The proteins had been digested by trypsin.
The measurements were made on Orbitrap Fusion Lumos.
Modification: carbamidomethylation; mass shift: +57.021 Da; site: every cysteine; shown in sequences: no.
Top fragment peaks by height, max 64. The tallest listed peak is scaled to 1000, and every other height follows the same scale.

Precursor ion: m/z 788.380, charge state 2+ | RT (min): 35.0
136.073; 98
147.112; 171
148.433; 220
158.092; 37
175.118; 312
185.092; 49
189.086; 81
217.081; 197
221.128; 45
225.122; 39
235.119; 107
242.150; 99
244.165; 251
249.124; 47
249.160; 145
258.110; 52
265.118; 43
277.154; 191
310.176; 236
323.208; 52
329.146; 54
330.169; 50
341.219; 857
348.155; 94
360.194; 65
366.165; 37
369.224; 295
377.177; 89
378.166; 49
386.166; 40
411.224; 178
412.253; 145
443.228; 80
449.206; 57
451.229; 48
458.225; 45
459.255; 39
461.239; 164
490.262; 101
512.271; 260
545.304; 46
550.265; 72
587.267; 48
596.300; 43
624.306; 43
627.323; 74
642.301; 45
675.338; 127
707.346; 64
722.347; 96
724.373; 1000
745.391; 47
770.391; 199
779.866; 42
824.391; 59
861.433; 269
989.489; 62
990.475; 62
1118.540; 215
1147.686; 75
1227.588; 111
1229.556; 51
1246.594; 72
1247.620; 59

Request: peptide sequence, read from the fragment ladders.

Neutral mass 1574.745 Da (precursor m/z 788.380, 2+).

From the C-terminus, the y series, with water plus one proton (19.018) as its origin:
y1 175.118: +156.100 = R
y3 377.177: +202.059 = possibly A + M, or D + S (order not shown)
y4 490.262: +113.085 = L/I
y5 627.323: +137.061 = H
y6 724.373: +97.050 = P
y7 861.433: +137.060 = H
y8 989.489: +128.056 = Q
y9 1118.540: +129.051 = E
y10 1246.594: +128.054 = Q
Subtracting the last y ion from MH+: 329.16 = residues left unassigned

b ladder from the N-terminus, baseline proton = 1.007:
b2 217.081: +216.074 = possibly D + T, or E + S (order not shown)
b3 330.169: +113.088 = L/I
b4 458.225: +128.056 = Q
b5 587.267: +129.042 = E

Partial sequence: [216.074]LQEQHPHL[202.059]R. L is written for L/I.

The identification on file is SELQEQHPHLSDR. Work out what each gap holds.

Gap 216.074 -> SE (216.075)
Gap 202.059 -> SD (202.059)
The peptide's calculated mass is 1574.744 Da.

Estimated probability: 99%
Ions assigned:
ion	m/z
y1-NH3	158.092
y1	175.118
a2	189.086
b2	217.081
b3	330.169
y3	377.177
internal QEQ	386.166
b4	458.225
y4	490.262
internal PHLSD	550.265
b5	587.267
y5	627.323
y6-NH3	707.346
y6	724.373
parent-NH3^2	779.866
y7	861.433
y8	989.489
y9	1118.540
y10-NH3	1229.556
y10	1246.594